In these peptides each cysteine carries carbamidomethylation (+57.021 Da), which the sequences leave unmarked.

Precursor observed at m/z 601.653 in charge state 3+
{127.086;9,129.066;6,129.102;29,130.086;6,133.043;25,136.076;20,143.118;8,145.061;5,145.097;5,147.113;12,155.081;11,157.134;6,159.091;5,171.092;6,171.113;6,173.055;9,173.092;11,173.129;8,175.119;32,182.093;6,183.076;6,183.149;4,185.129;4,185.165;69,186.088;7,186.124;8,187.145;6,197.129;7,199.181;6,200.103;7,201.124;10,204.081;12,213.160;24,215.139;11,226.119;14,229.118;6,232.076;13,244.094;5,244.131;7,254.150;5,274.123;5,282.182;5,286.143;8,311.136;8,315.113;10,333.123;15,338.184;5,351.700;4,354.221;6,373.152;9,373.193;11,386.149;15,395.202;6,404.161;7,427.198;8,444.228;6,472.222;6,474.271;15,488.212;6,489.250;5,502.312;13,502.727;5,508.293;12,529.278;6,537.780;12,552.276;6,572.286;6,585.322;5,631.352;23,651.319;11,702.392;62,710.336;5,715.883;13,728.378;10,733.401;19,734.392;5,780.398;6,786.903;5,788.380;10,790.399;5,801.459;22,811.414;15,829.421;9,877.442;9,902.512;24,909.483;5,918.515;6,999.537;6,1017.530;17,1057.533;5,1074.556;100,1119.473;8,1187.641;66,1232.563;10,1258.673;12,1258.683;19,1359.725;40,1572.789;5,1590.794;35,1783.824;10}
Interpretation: VLCATALGDTVAEAQKR
ID confidence: very strong
Competing matches: none
Elemental formula: C75H131N23O26S
Monoisotopic mass: 1801.9356 Da
Intensity explained: 63%
Bonds covered: 13 of 16
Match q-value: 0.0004
Source protein: Phosphoribosylamine--glycine ligase (purD, A0A7H8UAF3)
Residues: 384-400
Order taken from the database: V1-L2, A14-K16
Peaks accounted for:
imm C(cam): 133.04
internal LG-CO: 143.12
internal GD-CO: 145.06
internal AT-CO: 145.10
internal AT-H2O: 155.08
internal AL-CO: 157.13
internal LG: 171.11
internal GD: 173.06
internal AT: 173.09
internal TV-CO: 173.13
y1: 175.12
internal AL: 185.13
a2: 185.17
internal AQ: 200.10
internal TV: 201.12
internal CA-CO: 204.08
b2: 213.16
internal ATA-H2O: 226.12
internal CA: 232.08
internal ATA: 244.13
internal LC: 274.12
internal LGD: 286.14
internal CAT-H2O: 315.11
internal CAT: 333.12
y6++: 351.70
b3: 373.19
internal CATA: 404.16
b4: 444.23
y4: 502.31
y10++: 537.78
y11-H2O++: 585.32
y5: 631.35
y6: 702.39
y14++: 715.88
y15-H2O++: 786.90
y7: 801.46
y8: 902.51
y9: 1017.53
y10-NH3: 1057.53
y10: 1074.56
y11: 1187.64
y12: 1258.67
y13: 1359.73
y15-H2O: 1572.79
y15: 1590.79

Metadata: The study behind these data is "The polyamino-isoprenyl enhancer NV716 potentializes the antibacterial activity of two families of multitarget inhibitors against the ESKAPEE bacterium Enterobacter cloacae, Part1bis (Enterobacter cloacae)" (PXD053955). The sample material stems from Enterobacter cloacae. Experimental condition: strain: ATCC 23355; material: cell lysate; extract: streptavidin enrichment of click-labelled proteins. Peptides were produced with trypsin as the protease. What were the spectra measured on? Q Exactive Plus. These are deconvoluted peaks, so an ion of higher charge, the precursor included, can appear at its 1+ m/z.